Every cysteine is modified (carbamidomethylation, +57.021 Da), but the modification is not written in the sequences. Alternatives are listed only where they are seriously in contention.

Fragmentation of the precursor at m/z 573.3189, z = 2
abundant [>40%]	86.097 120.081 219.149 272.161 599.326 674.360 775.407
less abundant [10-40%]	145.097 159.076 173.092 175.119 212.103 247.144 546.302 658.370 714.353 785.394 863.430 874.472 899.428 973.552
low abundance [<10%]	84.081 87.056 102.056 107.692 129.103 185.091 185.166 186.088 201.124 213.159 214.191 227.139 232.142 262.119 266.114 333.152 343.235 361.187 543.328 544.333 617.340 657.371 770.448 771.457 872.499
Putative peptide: SAIVTGAGSGIGR, probability 99%
Modified residues: none
Precursor mass error: +2.8 ppm
Explained intensity: 58%
Backbone bonds with an ion: 8 of 12
Order not fixed by the main ion series: S1-A2, G8-I11
Fragment assignments:
* 599.33 = y7-H2O+
* 86.10 = L/I immonium
* 775.41 = y9+
* 272.16 = b3+
* 674.36 = y8+
* 874.47 = y10+
* 159.08 = b2+
* 546.30 = y6+
* 175.12 = y1+
* 186.09 = GAG internal
* 617.34 = y7+
* 185.17 = IV-CO internal
* 201.12 = VT internal
* 232.14 = y2+
* 213.16 = IV internal

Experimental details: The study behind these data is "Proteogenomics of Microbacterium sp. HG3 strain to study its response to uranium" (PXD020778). Material from Microbacterium sp. was analysed. Conditions of this sample: strain: HG3. enzyme=trypsin. Data acquired on Q Exactive HF.